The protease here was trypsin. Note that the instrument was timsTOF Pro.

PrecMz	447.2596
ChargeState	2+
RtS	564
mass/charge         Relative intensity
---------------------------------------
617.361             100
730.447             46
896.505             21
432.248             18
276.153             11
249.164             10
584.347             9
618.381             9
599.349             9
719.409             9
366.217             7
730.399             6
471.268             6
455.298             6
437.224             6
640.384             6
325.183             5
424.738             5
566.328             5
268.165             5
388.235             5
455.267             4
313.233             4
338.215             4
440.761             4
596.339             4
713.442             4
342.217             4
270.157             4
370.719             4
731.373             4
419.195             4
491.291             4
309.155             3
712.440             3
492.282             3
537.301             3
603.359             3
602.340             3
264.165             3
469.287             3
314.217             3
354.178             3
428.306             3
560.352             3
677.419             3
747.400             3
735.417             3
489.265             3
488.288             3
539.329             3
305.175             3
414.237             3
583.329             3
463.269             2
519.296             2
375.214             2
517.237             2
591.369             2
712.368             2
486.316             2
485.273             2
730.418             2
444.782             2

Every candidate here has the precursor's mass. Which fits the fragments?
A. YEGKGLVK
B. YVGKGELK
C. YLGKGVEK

C, namely YLGKGVEK. Matches among the b and y ions: 2 for A, 2 for B and 6 for C.

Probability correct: 99%
Ions assigned:
  249.164 a2
  276.153 y2
  414.237 y4-H2O
  432.248 y4
  519.296 b5
  599.349 y6-H2O
  617.361 y6
  712.440 y7-H2O
  719.409 a7
  730.447 y7
  747.400 b7